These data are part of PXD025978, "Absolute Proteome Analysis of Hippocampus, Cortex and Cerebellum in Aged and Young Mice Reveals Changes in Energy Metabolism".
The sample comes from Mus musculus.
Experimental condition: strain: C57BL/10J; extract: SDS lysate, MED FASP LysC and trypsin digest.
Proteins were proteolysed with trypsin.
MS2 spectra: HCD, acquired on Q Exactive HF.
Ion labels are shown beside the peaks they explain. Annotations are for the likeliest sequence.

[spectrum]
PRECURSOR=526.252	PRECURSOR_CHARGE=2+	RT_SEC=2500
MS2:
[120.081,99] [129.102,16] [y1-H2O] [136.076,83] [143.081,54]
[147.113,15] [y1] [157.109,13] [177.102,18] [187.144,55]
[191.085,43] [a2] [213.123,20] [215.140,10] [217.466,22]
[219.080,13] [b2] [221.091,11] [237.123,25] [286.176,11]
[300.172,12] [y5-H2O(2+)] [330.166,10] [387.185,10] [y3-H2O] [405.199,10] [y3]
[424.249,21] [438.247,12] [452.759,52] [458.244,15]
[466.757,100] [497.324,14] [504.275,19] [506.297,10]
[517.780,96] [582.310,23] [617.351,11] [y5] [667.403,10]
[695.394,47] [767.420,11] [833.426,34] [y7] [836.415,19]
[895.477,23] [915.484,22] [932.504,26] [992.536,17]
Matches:
1. SMSELVEEK [highly likely]
Calculated monoisotopic mass: 1050.4903 Da | Matched intensity: 15% | Bonds covered: 4 of 8 | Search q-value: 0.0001 | Residues the ladder does not order: S1-M2, S3-E4, L5-V6